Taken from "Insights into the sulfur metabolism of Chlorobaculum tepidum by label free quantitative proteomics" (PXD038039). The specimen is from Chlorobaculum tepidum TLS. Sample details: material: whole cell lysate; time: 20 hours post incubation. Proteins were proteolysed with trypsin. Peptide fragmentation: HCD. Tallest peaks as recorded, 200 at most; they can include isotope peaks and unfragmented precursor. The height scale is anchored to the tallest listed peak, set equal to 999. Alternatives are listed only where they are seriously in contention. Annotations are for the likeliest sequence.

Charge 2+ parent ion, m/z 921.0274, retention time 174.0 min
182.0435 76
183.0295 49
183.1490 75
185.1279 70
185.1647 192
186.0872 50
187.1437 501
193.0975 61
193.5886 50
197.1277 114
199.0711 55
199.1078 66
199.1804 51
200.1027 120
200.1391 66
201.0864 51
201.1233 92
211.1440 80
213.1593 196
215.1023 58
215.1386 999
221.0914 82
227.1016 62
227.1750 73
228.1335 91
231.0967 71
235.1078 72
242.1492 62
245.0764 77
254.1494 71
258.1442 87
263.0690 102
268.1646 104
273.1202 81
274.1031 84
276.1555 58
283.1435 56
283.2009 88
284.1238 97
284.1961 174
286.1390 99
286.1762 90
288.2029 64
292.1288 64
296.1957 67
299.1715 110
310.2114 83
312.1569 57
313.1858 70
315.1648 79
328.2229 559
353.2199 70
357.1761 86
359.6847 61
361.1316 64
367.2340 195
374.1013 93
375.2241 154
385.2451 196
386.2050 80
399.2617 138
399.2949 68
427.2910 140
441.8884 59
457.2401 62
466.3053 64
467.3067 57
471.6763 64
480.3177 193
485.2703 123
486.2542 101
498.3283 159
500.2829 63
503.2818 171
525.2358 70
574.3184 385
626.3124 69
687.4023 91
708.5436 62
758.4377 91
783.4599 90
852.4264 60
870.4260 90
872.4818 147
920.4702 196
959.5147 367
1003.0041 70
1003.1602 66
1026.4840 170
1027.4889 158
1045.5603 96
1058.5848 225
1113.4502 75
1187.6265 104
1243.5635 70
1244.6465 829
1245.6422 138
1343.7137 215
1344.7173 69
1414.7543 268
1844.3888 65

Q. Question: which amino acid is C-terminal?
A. Lysine, symbol K.

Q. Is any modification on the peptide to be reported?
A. No.

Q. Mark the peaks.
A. {"276.1555": "y2", "375.2241": "y3", "503.2818": "y4", "574.3184": "y5", "687.4023": "y6", "758.4377": "y7", "872.4818": "y8", "959.5147": "y9", "1058.5848": "y10", "1187.6265": "y11", "1244.6465": "y12", "1343.7137": "y13", "1414.7543": "y14", "215.1386": "b2", "328.2229": "b3", "427.2910": "b4", "498.3283": "b5", "783.4599": "b8", "258.1442": "y2-H2O", "485.2703": "y4-H2O", "486.2542": "y4-NH3", "197.1277": "b2-H2O", "310.2114": "b3-H2O", "480.3177": "b5-H2O", "187.1437": "a2", "399.2949": "a4", "185.1279": "AL internal", "185.1647": "LV-CO internal", "186.0872": "NA internal", "199.1804": "LL-CO internal", "200.1027": "AQ internal", "200.1391": "QV-CO internal", "213.1593": "LV internal", "227.1750": "LL internal", "228.1335": "QV internal", "273.1202": "SNA internal", "284.1961": "LVA internal", "286.1390": "VGE internal", "299.1715": "NAL internal", "313.1858": "LAQ internal", "357.1761": "QVE internal", "386.2050": "SNAL internal", "1245.6422": "y12 M+1", "1344.7173": "y13 M+1"}

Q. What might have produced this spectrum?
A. TLLVAVGEVSNALAQVEK
Estimated confidence: 0.90